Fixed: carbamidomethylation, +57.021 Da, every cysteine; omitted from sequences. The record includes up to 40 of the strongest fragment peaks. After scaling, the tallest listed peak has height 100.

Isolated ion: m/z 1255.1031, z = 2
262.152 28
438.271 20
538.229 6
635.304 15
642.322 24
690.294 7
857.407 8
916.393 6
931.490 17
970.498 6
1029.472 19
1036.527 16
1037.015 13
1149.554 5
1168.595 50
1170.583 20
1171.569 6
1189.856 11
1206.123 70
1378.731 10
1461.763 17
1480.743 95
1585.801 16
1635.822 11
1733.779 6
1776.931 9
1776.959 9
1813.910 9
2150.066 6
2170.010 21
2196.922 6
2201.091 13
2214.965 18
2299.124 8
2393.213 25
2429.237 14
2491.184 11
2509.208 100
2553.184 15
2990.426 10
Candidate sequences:
#1 IPEPES(ph)PAKPNVPTASTAPPADSR - 90%
Modified residues: phosphorylation on S6
Theoretical neutral mass: 2508.1897 Da
Precursor mass error: +0.8 ppm
Cleavages seen: 6 of 23
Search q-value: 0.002
Taxon: Homo sapiens
Order not shown by the fragments: I1-E3, P4-S6, P7-K9, P10-V12, P13-A18, P19-D22, S23-R24
Peak annotations: {"y2 +SR": 262.152, "y6": 642.322, "y12": 1170.583, "y15 +PNV": 1480.743, "y18 +PAK": 1776.931, "y21 +PES(ph)": 2170.010, "b9": 1029.472, "y21-98^2": 1036.527, "y22-98": 2201.091, "b6-98": 635.304, "b9-98": 931.490, "b22-98": 2150.066, "p-98^2": 1206.123, "p": 2509.208}

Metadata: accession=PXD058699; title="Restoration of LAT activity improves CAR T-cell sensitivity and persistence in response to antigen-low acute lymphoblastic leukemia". The sample analysed here came from Homo sapiens. Protein digestion was performed with trypsin. The spectra were recorded on Q Exactive HF-X. Note that fragments of known charge are reported as if singly charged.